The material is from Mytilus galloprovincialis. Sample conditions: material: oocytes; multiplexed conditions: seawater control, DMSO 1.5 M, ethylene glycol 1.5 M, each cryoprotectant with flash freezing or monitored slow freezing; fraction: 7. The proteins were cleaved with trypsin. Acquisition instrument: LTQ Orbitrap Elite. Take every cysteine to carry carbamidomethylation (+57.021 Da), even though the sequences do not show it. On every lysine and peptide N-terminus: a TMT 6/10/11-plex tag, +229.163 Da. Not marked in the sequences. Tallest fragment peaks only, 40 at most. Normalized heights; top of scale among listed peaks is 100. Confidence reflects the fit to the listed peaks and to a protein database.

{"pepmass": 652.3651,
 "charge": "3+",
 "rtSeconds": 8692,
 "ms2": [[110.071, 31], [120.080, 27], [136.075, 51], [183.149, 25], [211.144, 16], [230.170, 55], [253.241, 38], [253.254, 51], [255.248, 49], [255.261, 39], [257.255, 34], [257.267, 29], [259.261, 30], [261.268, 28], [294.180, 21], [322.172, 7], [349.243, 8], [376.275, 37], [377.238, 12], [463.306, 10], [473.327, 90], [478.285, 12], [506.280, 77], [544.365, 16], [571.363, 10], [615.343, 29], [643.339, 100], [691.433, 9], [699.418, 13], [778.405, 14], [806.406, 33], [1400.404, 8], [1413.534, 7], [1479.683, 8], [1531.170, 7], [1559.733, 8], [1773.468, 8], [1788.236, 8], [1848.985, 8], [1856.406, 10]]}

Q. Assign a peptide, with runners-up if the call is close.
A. FEHYPLTFFAPK
Posterior probability: 0.99

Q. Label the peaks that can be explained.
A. y1 at 376.275 | y2 at 473.327 | y3 at 544.365 | y4 at 691.433 | b1 at 377.238 | b2 at 506.280 | b3 at 643.339 | b3++ at 322.172 | b4 at 806.406 | a1 at 349.243 | a2 at 478.285 | a3 at 615.343 | a4 at 778.405 | PL-CO internal at 183.149 | PL internal at 211.144 | imm H at 110.071 | imm F at 120.080 | imm Y at 136.075 | cleaved tag at 230.170

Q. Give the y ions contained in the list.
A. y1, y2, y3 and y4.

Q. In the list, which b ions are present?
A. b1, b2, b3 and b4.

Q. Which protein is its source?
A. GPR158/179 extracellular domain-containing protein (MGAL_10B008143, A0A8B6F1F9), residues 698 to 709.

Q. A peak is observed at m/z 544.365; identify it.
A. The peak at m/z 544.365 is assigned to y3, which represents the last 3 residues (APK), charge 1+.